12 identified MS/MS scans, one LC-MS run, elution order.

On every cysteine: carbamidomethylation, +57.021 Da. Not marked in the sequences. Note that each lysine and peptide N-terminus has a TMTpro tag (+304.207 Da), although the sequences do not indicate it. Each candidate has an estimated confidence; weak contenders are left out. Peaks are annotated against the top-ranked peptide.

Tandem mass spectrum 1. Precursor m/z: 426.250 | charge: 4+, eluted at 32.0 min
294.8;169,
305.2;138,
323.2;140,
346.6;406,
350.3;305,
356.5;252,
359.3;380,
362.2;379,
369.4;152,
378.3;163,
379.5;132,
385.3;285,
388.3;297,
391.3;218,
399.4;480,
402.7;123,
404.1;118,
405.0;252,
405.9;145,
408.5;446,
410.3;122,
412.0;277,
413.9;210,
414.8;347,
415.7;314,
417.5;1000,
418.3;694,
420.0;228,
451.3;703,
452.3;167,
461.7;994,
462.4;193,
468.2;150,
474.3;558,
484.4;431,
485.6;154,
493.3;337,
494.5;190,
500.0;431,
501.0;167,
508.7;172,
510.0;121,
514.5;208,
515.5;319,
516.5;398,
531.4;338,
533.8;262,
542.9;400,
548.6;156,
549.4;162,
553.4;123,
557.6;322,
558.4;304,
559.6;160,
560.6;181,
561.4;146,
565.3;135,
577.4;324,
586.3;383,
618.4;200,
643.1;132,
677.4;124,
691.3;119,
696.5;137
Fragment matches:
- y1 +K, 451.3
- y5++, 474.3
- y6++ +H, 542.9
- y7++ +S, 586.3
- y8++ +L, 643.1
- b1 +I, 418.3
- b2 +L, 531.4
- b3 +S, 618.4
- b4++ +H, 378.3
- b6++ +TE, 493.3
- y1 iso1, 452.3
Peptide: ILSHTEEHK
Conf.: 98%
Chemical formula: C63[13C]14H126N16[15N]4O22
Calculated mass: 1700.9707 Da
Bonds covered: 6 of 8
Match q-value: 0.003

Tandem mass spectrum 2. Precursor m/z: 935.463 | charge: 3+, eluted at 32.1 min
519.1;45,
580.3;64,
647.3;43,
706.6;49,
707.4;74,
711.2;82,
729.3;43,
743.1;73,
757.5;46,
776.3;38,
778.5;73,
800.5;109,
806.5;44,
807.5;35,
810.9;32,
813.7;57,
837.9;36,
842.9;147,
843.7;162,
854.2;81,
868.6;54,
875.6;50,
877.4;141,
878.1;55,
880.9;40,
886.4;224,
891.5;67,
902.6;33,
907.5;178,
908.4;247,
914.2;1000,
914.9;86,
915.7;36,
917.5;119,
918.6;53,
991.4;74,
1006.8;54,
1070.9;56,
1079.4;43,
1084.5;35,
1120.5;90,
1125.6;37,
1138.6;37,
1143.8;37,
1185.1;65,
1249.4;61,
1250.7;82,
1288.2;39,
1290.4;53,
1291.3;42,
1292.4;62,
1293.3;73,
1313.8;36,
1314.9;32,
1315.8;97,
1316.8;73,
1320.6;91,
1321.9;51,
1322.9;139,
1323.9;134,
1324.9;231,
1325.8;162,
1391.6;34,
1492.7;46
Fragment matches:
- y5, 647.3
- y6 +E, 776.3
- y7 +T, 877.4
- y8 +N, 991.4
- y9 +E, 1120.5
- y10 +E, 1249.4
- y11 +A, 1320.6
- y12 +A, 1391.6
- y13 +T, 1492.7
- y18++, 1185.1
- b2 +MK, 868.6
- b7++, 707.4
- b9++ +AA, 778.5
- b10++ +E, 842.9
- b11++ +E, 907.5
- b15++, 1143.8
- b18++ +SQE, 1315.8
Peptide: MKPAM[+15.9949]ETAAEENTEQSQER
Conf.: 85%
Also possible: M[+15.9949]KPAMETAAEENTEQSQER (15%)
Positional isomers that this scan does not fully resolve.
Chemical formula: C102[13C]14H192N28[15N]4O43S2
Calculated mass: 2803.3614 Da
Bonds covered: 13 of 18
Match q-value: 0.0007

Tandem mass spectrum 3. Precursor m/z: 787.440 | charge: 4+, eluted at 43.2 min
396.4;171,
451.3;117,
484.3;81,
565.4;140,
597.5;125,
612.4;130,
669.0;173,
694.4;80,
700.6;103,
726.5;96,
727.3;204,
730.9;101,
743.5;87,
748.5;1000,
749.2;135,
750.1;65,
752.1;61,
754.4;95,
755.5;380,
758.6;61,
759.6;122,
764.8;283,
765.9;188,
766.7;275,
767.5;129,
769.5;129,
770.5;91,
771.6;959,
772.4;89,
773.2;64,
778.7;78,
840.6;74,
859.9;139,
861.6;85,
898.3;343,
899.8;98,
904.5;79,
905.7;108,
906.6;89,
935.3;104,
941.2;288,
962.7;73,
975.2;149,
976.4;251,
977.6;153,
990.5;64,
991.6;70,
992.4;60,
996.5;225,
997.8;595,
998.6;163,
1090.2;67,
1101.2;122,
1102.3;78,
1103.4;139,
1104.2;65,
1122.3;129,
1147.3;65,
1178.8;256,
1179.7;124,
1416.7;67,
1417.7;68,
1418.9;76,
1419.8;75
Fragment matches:
- y1 +K, 451.3
- y2 +N, 565.4
- y3 +E, 694.4
- y4++ +P, 396.4
- y5 +L, 904.5
- b3++ +KET, 484.3
- b4++ +K, 700.6
- b11++, 1122.3
- b11+++, 748.5
- b12++ +L, 1178.8
- b14+++ +PE, 861.6
- b15+++ +N, 899.8
Peptide: KETKPEPM[+15.9949]EEDLPENK
Conf.: 99%
Chemical formula: C113[13C]28H232N24[15N]8O44S
Calculated mass: 3145.7323 Da
Bonds covered: 7 of 15
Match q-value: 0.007

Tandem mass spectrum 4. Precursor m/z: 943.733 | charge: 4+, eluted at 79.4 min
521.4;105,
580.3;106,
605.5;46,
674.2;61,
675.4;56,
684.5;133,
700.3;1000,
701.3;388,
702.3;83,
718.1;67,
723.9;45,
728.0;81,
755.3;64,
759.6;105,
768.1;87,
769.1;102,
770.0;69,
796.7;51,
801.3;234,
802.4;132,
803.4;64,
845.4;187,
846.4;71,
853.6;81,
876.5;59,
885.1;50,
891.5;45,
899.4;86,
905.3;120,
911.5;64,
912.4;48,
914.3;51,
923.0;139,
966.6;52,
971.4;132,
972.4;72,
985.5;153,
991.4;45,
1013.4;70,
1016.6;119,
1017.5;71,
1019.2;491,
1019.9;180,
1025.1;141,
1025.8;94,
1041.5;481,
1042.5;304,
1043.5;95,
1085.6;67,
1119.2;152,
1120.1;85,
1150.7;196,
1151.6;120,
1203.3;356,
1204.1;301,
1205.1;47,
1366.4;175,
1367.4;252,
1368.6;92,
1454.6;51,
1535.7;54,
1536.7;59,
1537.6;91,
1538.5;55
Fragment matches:
- y6, 700.3
- y7 +T, 801.3
- y8 +L, 914.3
- y9 +G, 971.4
- y14, 1454.6
- y14++, 728.0
- y22++, 1119.2
- y24++ +PA, 1203.3
- y28++, 1366.4
- b3 +GAM[+15.9949], 580.3
- b6 +PPA, 845.4
- b8 +PV, 1041.5
- b8++, 521.4
- b12++, 684.5
- b14 +PA, 1535.7
- b30++, 1536.7
- b22-H2O++, 1150.7
- y6 iso1, 701.3
- y7 iso1, 802.4
- b6 iso1, 846.4
- y9 iso1, 972.4
- b8 iso1, 1042.5
Peptide: GAM[+15.9949]PPAPVPAGTPAPPGPATMMPDGTLGLTPPTTER
Conf.: 90%
Chemical formula: C159[13C]7H268N40[15N]2O51S3
Calculated mass: 3770.9006 Da
Bonds covered: 10 of 35
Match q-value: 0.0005

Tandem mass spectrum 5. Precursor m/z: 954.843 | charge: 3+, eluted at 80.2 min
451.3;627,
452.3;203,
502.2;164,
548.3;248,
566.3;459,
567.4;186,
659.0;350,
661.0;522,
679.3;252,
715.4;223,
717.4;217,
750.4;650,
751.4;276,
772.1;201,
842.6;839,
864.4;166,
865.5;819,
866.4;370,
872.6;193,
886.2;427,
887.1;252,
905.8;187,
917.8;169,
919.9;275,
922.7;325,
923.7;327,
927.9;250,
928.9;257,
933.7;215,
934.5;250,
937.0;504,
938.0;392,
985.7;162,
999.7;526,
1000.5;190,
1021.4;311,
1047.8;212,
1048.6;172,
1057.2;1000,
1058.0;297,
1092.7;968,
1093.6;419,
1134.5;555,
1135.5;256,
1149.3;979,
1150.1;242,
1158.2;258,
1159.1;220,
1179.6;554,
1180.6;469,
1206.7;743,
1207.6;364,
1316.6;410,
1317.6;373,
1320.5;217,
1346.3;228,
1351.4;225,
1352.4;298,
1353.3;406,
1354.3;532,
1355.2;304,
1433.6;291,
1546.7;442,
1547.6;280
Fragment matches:
- y1 +K, 451.3
- y2 +D, 566.3
- y3 +I, 679.3
- y4 +A, 750.4
- y5 +D, 865.5
- y8 +SNI, 1179.6
- y9 +H, 1316.6
- y9++, 659.0
- y10++ +L, 715.4
- y11++ +L, 772.1
- y17++, 1158.2
- b6, 1021.4
- b7 +L, 1134.5
- b8 +W, 1320.5
- b9 +L, 1433.6
- b9++, 717.4
- b10 +L, 1546.7
- b11++ +H, 842.6
- b12++ +S, 886.2
- b14++ +NI, 999.7
- b15++ +D, 1057.2
- b17++ +AI, 1149.3
- b18++ +D, 1206.7
- a5, 864.4
- b2 or y2-H2O, 548.3
- y7 or b16++, 1092.7
- y1 iso1, 452.3
- y2 iso1, 567.4
- y4 iso1, 751.4
- y5 iso1, 866.4
- b7 iso1, 1135.5
- y8 iso1, 1180.6
- y9 iso1, 1317.6
- b10 iso1, 1547.6
Peptide: QDNTEELWLLHSNIDAIDK
Conf.: 99%
Chemical formula: C114[13C]14H202N28[15N]4O41
Calculated mass: 2861.5056 Da
Bonds covered: 13 of 18
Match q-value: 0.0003

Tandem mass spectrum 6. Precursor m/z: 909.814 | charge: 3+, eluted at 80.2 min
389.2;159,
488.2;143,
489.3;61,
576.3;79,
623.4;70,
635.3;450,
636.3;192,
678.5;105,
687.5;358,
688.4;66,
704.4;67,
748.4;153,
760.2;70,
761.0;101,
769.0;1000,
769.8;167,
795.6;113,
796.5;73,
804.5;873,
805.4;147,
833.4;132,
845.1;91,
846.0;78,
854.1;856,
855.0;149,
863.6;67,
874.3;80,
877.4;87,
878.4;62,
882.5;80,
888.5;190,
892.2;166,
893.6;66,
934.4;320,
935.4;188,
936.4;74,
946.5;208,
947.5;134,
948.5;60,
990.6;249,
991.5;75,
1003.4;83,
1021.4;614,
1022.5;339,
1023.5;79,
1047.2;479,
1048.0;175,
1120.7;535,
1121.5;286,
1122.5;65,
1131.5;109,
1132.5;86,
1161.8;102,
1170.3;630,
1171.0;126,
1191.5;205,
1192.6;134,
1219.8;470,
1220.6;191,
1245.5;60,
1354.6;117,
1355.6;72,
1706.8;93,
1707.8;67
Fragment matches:
- y3 +VDR, 389.2
- y4 +V, 488.2
- y5 +F, 635.3
- y6 +I, 748.4
- y7 +E, 877.4
- y8 +G, 934.4
- y9 +S, 1021.4
- y11 +AV, 1191.5
- y12 +Y, 1354.6
- b3 +GTI, 576.3
- b4 +Q, 704.4
- b5 +E, 833.4
- b6 +L, 946.5
- b8 +GQ, 1131.5
- b9 +N, 1245.5
- b9++, 623.4
- b10++ +Q, 687.5
- b11++ +Y, 769.0
- b12++ +A, 804.5
- b13++ +V, 854.1
- b16++ +SGE, 990.6
- b17++ +I, 1047.2
- b18++ +F, 1120.7
- b19++ +V, 1170.3
- b20++ +V, 1219.8
- y16-H2O++, 882.5
- b12-H2O++, 795.6
- b13-H2O++, 845.1
- b14-H2O++, 888.5
- b7 or y9-H2O, 1003.4
- b13 or y15-H2O, 1706.8
- y4 iso1, 489.3
- y5 iso1, 636.3
- y7 iso1, 878.4
- y8 iso1, 935.4
- b6 iso1, 947.5
- y9 iso1, 1022.5
- b8 iso1, 1132.5
- y11 iso1, 1192.6
Peptide: GTIQELGQNQYAVSGEIFVVDR
Conf.: 99%
Chemical formula: C114[13C]7H192N30[15N]2O39
Calculated mass: 2726.4200 Da
Bonds covered: 17 of 21
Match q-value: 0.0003

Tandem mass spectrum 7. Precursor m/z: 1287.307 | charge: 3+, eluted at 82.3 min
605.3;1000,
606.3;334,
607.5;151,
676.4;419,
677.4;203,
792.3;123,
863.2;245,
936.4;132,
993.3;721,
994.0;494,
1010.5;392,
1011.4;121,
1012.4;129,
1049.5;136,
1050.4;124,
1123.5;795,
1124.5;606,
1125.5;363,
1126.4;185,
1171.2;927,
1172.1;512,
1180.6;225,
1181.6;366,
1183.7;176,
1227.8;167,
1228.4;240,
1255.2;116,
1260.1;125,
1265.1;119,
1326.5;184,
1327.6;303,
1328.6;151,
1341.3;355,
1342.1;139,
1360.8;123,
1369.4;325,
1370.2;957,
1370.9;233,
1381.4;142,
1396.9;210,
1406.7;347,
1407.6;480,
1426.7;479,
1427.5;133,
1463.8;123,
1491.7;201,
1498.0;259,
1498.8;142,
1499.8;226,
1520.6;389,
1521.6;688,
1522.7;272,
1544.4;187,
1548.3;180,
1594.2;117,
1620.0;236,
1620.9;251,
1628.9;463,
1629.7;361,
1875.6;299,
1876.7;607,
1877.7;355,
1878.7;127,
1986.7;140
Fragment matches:
- y3 +PGK, 605.3
- y4 +A, 676.4
- y7 +NCV, 1049.5
- y9 +NY, 1326.5
- y13++, 863.2
- y15++ +PY, 993.3
- y19++, 1227.8
- y22++ +GPE, 1369.4
- b5, 792.3
- b7 +AF, 1010.5
- b8 +L, 1123.5
- b9 +G, 1180.6
- b11 +PE, 1406.7
- b12 +N, 1520.6
- y3 iso1, 606.3
- y4 iso1, 677.4
- b7 iso1, 1011.4
- b8 iso1, 1124.5
Peptide: NSSAQAFLGPENPEEPYLDGINYNCVAPGK
Conf.: 90%
Chemical formula: C158[13C]14H261N39[15N]4O55S
Calculated mass: 3858.9020 Da
Bonds covered: 12 of 29
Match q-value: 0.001

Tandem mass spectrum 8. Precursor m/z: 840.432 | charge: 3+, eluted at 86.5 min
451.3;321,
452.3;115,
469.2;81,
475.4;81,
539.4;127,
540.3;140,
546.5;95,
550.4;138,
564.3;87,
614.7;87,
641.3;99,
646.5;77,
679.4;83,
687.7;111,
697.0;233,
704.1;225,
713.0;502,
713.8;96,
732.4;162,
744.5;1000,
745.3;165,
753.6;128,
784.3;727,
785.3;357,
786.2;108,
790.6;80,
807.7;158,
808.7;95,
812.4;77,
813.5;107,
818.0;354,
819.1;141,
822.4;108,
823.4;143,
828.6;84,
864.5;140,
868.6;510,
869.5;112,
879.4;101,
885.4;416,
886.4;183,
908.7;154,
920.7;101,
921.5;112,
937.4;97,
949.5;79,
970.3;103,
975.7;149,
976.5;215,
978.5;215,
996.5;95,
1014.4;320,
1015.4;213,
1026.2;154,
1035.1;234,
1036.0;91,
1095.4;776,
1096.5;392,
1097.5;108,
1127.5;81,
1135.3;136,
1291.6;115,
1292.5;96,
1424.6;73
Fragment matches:
- y3 +M[+15.9949]FR, 469.2
- y6 +PAF, 784.3
- y7 +T, 885.4
- y8 +E, 1014.4
- y9 +L, 1127.5
- y9++, 564.3
- y10++ +T, 614.7
- y12 +PV, 1424.6
- y12++, 713.0
- b2 +AV, 475.4
- b5 +AGE, 732.4
- b6 +F, 879.4
- b8 +SE, 1095.4
- b10 +PV, 1291.6
- b10++, 646.5
- b11++ +T, 697.0
- b12++ +L, 753.6
- b13++ +E, 818.0
- b14++ +T, 868.6
- b17++ +PAF, 1026.2
- y17-H2O++, 978.5
- b7-NH3, 949.5
- b12-H2O++, 744.5
- y6 iso1, 785.3
- y7 iso1, 886.4
- y8 iso1, 1015.4
- b8 iso1, 1096.5
- b10 iso1, 1292.5
Peptide: AVAGEFSEPVTLETPAFM[+15.9949]FR
Conf.: 99%
Chemical formula: C109[13C]7H176N24[15N]2O34S
Calculated mass: 2518.2739 Da
Bonds covered: 10 of 19
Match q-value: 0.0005

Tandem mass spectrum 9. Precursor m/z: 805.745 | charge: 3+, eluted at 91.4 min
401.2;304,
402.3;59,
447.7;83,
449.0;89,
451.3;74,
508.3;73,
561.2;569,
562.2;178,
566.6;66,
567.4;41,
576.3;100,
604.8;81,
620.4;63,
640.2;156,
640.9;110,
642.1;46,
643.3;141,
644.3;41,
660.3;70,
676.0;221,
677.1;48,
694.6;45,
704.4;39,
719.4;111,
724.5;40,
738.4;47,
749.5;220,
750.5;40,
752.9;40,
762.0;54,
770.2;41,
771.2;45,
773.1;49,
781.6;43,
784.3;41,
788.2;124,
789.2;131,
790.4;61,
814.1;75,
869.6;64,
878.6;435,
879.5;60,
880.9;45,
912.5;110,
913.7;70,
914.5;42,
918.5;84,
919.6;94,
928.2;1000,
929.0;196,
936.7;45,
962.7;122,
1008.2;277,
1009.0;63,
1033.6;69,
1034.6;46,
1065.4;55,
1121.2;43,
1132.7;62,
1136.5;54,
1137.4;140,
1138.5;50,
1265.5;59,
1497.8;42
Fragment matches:
- y3 +PER, 401.2
- y4 +C, 561.2
- y5 +V, 660.3
- y6 +E, 789.2
- y7 +E, 918.5
- y8 +F, 1065.4
- y9 +A, 1136.5
- b3 +TTL, 620.4
- b4 +V, 719.4
- b8, 1033.6
- b9 +V, 1132.7
- b10++ +M[+15.9949], 640.2
- b11++ +A, 676.0
- b12 +F, 1497.8
- b12++, 749.5
- b14++ +EE, 878.6
- b15++ +V, 928.2
- b16++ +C, 1008.2
- b18++ +PE, 1121.2
- y5-NH3, 643.3
- y10-H2O, 1265.5
- b14-H2O++, 869.6
- y3 iso1, 402.3
- y4 iso1, 562.2
- y5-NH3 iso1, 644.3
- b8 iso1, 1034.6
Peptide: TTLVAGSVVM[+15.9949]AFEEVCPER
Conf.: 99%
Chemical formula: C98[13C]7H172N24[15N]2O34S2
Calculated mass: 2414.2146 Da
Bonds covered: 12 of 18
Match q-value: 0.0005

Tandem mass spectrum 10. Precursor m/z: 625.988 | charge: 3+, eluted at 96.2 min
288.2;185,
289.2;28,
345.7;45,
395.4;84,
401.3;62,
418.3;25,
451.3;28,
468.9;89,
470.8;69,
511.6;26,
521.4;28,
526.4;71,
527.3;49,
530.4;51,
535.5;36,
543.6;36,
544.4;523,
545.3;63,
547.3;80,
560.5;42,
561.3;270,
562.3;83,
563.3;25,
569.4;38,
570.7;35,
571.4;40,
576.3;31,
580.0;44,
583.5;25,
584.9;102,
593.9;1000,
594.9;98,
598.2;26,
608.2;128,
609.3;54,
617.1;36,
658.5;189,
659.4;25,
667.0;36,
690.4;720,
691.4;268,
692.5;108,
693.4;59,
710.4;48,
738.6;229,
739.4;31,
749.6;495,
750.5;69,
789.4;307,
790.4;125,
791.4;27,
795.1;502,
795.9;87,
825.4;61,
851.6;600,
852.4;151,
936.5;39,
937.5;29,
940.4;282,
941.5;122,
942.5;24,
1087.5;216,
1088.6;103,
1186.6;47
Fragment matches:
- y2 +LR, 288.2
- y3 +L, 401.3
- y4 +C, 561.3
- y5 +E, 690.4
- y5++, 345.7
- y6 +V, 789.4
- y6++, 395.4
- y7 +F, 936.5
- y7++, 468.9
- y8++ +D, 526.4
- b1 +I, 418.3
- b2 +E, 547.3
- b3 +Y, 710.4
- b4 +D, 825.4
- b5 +D, 940.4
- b6 +F, 1087.5
- b6++, 544.4
- b7 +V, 1186.6
- b7++, 593.9
- b8++ +E, 658.5
- b9++ +C, 738.6
- b10++ +L, 795.1
- b11++ +L, 851.6
- b7-H2O++, 584.9
- y4 iso1, 562.3
- y5 iso1, 691.4
- y6 iso1, 790.4
- y7 iso1, 937.5
- b5 iso1, 941.5
- b6 iso1, 1088.6
Peptide: IEYDDFVECLLR
Conf.: 99%
Chemical formula: C78[13C]7H131N17[15N]2O26S
Calculated mass: 1874.9409 Da
Bonds covered: 11 of 11
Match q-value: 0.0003

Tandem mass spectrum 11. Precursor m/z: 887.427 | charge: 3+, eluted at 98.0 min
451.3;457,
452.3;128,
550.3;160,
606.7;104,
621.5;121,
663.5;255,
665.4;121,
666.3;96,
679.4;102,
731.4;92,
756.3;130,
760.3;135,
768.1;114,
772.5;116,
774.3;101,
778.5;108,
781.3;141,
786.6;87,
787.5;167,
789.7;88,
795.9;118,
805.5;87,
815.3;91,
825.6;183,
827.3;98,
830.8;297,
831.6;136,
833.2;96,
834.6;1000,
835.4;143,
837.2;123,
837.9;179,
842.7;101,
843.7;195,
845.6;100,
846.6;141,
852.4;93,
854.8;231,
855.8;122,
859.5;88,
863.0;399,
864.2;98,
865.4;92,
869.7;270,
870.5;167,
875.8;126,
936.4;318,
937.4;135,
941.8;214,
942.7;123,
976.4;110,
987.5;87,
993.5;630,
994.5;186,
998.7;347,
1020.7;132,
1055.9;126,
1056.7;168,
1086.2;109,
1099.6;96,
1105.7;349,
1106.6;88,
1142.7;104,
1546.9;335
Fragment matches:
- y5, 621.5
- y8 +PAM[+15.9949], 936.4
- y9 +G, 993.5
- y14++, 781.3
- b4, 756.3
- b7 +DLD, 1099.6
- b12++, 834.6
- b13++ +G, 863.0
- b16++ +PAM[+15.9949], 1020.7
- b17++ +M, 1086.2
- b18++ +L, 1142.7
- y9-NH3, 976.4
- b12-H2O++, 825.6
- y8 iso1, 937.4
- y9 iso1, 994.5
Peptide: GCFSDLDLIDNLGPAM[+15.9949]MLSDR
Conf.: 85%
Chemical formula: C106[13C]7H183N27[15N]2O38S3
Calculated mass: 2659.2617 Da
Bonds covered: 7 of 20
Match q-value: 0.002

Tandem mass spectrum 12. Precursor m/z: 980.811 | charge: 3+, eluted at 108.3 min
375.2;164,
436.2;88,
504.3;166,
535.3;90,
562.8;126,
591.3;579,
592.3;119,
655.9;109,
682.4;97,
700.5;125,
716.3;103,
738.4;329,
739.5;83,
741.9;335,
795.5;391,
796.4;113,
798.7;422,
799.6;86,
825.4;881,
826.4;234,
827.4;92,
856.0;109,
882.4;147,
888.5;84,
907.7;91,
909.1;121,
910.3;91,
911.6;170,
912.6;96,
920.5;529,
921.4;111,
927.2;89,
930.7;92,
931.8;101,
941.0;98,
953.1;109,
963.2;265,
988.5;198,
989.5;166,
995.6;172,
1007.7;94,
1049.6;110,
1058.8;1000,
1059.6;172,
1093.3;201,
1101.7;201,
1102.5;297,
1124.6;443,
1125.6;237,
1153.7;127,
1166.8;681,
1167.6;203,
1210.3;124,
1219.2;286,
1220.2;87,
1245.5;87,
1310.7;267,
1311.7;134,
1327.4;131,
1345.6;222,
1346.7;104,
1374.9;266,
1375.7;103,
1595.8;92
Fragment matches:
- y3 +SLR, 375.2
- y4 +E, 504.3
- y5 +S, 591.3
- y6 +F, 738.4
- y7 +S, 825.4
- y8 +Y, 988.5
- y9 +I, 1101.7
- y11 +DE, 1345.6
- y16++, 909.1
- b1 +M, 436.2
- b2 +V, 535.3
- b3 +M[+15.9949], 682.4
- b4 +I, 795.5
- b5 +S, 882.4
- b6 +L, 995.6
- b7 +E, 1124.6
- b9 +GE, 1310.7
- b11++ +DG, 741.9
- b12 +L, 1595.8
- b12++, 798.7
- b13++ +D, 856.0
- b14++ +E, 920.5
- b16++ +IY, 1058.8
- b19++ +SFS, 1219.2
- b21++ +ES, 1327.4
- b14-H2O++, 911.6
- b16-H2O++, 1049.6
- b17-H2O++, 1093.3
- b18-H2O++, 1166.8
- y5 iso1, 592.3
- y6 iso1, 739.5
- b4 iso1, 796.4
- y7 iso1, 826.4
- b7 iso1, 1125.6
- b9 iso1, 1311.7
- y11 iso1, 1346.7
Peptide: MVM[+15.9949]ISLEGEDGLDEIYSFSESLR
Conf.: 90%
Also possible: M[+15.9949]VMISLEGEDGLDEIYSFSESLR (10%)
Positional isomers that this scan does not fully resolve.
Chemical formula: C121[13C]7H203N27[15N]2O45S2
Calculated mass: 2939.4105 Da
Bonds covered: 19 of 22
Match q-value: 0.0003

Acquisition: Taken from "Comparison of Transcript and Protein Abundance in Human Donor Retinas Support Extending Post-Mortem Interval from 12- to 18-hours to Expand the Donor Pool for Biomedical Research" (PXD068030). The sample was obtained from Homo sapiens. The proteins underwent trypsin digestion. The fragmentation method was CID, and the measurements were made on Orbitrap Eclipse. Expect fragment mass errors of up to 0.5 m/z.